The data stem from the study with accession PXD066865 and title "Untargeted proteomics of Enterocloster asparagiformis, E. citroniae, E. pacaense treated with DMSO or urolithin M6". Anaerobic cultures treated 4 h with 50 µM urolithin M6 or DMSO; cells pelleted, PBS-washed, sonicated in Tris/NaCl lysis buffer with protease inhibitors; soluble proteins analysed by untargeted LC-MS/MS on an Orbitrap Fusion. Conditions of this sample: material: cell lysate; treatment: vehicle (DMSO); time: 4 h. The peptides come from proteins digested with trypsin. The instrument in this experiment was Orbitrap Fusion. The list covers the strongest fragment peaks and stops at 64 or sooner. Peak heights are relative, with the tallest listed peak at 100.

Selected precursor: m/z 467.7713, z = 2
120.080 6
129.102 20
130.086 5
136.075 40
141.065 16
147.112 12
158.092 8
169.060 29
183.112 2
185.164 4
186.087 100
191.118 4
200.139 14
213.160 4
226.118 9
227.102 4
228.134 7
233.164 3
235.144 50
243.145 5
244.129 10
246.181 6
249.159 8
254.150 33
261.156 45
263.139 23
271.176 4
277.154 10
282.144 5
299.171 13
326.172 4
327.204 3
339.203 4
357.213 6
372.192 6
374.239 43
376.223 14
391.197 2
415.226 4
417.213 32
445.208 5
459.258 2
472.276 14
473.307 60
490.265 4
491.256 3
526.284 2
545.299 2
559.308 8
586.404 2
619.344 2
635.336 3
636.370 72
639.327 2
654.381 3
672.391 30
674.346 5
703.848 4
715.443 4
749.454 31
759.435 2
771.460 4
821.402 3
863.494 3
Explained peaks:
147.112  y1
261.156  y2
374.239  y3
473.307  y4
636.370  y5
749.454  y6
863.494  y7
186.087  b2
299.171  b3
129.102  y1-H2O
130.086  y1-NH3
243.145  y2-H2O
244.129  y2-NH3
357.213  y3-NH3
619.344  y5-NH3
169.060  b2-NH3
282.144  b3-NH3
445.208  b4-NH3
158.092  a2
271.176  a3
459.258  parent-NH3^2
185.164  internal VL-CO
200.139  internal NI-CO
213.160  internal VL
228.134  internal NI
235.144  internal YV-CO
249.159  internal IY-CO
263.139  internal YV
277.154  internal IY
327.204  internal VLN
376.223  internal IYV
391.197  internal NIY
490.265  internal NIYV
136.075  Imm-Y
Best hit: ANIYVLNK - 0.99
Mods: none; Calculated mass: 933.5284 Da; Precursor error: -0.3 ppm; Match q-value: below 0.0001; Protein's organism: [Clostridium] asparagiforme; Measured neutral mass: 933.528 Da